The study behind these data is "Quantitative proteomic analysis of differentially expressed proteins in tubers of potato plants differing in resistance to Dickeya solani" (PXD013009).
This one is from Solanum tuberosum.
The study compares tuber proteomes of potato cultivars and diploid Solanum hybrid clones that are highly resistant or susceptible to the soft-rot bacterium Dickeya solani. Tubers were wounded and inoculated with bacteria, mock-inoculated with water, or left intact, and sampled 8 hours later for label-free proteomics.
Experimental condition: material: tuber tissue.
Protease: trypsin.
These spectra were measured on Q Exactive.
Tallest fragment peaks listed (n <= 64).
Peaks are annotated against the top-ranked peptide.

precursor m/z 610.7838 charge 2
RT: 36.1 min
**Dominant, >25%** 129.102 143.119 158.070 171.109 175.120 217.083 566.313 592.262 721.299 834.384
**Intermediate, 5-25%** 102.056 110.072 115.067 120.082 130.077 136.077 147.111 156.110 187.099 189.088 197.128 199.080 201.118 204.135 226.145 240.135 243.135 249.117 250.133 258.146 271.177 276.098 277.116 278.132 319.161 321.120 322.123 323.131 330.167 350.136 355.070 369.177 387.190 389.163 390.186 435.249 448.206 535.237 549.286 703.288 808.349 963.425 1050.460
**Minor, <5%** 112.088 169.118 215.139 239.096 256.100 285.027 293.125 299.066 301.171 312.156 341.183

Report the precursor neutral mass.
1219.553 Da, i.e. (m/z − 1.00728) × 2.

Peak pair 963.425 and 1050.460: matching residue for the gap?
Spacing 87.035 -> serine (S), residue mass 87.032.

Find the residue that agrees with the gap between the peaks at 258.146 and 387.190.
gap=129.044; residue=glutamate (E); residue mass=129.043

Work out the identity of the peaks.
imm(E): 102.056
y1-18: 129.102
a2: 143.119
y1: 147.111
y2: 204.135
b3-18: 240.135
b3: 258.146
int(ISE-18): 312.156
y3: 319.161
int(ISE): 330.167
b4-18: 369.177
b4: 387.190
y4: 448.206
y5: 535.237
y6: 592.262
y7-18: 703.288
y7: 721.299
y8: 834.384
y9: 963.425
y10: 1050.460

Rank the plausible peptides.
GISEIEGSEDGK (high, 99%)

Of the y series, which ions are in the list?
y1, y2, y3, y4, y5, y6, y7, y8, y9 and y10.

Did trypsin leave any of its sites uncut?
No missed sites.

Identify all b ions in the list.
b3 and b4.